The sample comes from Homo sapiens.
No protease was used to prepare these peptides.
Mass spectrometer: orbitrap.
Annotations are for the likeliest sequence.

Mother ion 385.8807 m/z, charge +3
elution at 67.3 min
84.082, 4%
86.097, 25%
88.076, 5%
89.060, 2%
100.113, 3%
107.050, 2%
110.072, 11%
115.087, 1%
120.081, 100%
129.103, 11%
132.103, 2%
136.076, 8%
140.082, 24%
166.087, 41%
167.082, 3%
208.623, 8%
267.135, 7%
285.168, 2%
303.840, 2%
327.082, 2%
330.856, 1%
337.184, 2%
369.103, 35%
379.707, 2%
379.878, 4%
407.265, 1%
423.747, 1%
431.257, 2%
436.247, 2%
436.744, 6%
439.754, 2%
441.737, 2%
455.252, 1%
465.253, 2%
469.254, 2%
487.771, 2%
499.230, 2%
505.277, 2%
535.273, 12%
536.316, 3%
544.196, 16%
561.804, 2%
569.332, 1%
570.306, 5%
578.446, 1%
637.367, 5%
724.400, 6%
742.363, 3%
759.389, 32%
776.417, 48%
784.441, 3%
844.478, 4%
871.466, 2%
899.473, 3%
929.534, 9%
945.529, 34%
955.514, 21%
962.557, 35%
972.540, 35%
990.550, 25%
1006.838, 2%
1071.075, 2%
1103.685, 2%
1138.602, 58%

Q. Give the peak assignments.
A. imm(L/I) at 86.097 | imm(F) at 120.081 | y1 at 166.087 | y2 at 267.135 | b2 at 285.168 | b6-H2O 2+ at 379.707 | precursor-H2O 3+ at 379.878 | b7-H2O 2+ at 436.247 | b7-NH3 2+ at 436.744 | y4 at 536.316 | y5 at 637.367 | y6 at 724.400 | b6-NH3 at 759.389 | b6 at 776.417 | y7 at 871.466 | a8 at 962.557 | b8-H2O at 972.540 | b8 at 990.550

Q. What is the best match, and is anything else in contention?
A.
  QRFSTRITF, 0.99

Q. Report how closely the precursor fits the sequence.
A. Calculated m/z: 385.8805; error: +0.5 ppm.

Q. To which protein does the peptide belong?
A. Cation-independent mannose-6-phosphate receptor (IGF2R, P11717), residues 1180 to 1188.

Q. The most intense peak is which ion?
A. At m/z 120.081 the ion is imm(F), which denotes the immonium ion of phenylalanine.

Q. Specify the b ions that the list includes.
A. b2, b6 and b8.